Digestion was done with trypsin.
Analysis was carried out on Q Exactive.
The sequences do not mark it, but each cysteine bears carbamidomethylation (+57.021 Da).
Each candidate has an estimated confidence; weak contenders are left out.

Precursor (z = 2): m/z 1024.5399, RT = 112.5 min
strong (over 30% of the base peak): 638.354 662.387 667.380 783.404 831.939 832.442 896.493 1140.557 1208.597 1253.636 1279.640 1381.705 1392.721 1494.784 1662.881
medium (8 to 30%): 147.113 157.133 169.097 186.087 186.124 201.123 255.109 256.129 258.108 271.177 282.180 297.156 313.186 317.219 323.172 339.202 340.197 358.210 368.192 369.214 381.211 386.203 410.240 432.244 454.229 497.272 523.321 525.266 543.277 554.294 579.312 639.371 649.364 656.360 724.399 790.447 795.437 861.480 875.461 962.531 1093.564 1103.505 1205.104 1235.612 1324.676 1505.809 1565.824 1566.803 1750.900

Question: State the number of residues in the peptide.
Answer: Peptide length = 21 residues.

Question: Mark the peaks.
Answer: 147.113 -> y1 +K, 317.219 -> y3 +AV, 432.244 -> y4 +D, 579.312 -> y5 +F, 783.404 -> y7 +GF, 896.493 -> y8 +I, 1140.557 -> y10 +DE, 1253.636 -> y11 +L, 1324.676 -> y12 +A, 1381.705 -> y13 +G, 1494.784 -> y14 +L, 1565.824 -> y15 +A, 1662.881 -> y16 +P, 831.939 -> y16++, 875.461 -> y17++ +S, 186.087 -> b3 +AGG, 386.203 -> b5 +LS, 554.294 -> b7 +PA, 667.380 -> b8 +L, 724.399 -> b9 +G, 795.437 -> b10 +A, 368.192 -> b5-H2O, 649.364 -> b8-H2O, 358.210 -> a5, 169.097 -> int PA, 201.123 -> int LS, 256.129 -> int SPA, 282.180 -> int PAL, 339.202 -> int PALG, 369.214 -> int LSPA, 410.240 -> int PALGA, 523.321 -> int PALGAL, 832.442 -> y16++ iso1

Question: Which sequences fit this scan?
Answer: AGGLSPALGALDEIGFFDAVK
Confidence: firm, 99%
Probably co-isolated: AIAGETILADMTAGAPALSFK, charge 2, m/z 1024.54; its peaks: 313.186 -> b4, 381.211 -> y3, 543.277 -> b6, 656.360 -> b7, 662.387 -> y6, 790.447 -> y8, 861.480 -> y9, 962.531 -> y10, 1208.597 -> y12, 1279.640 -> y13, 1392.721 -> y14, 1505.809 -> y15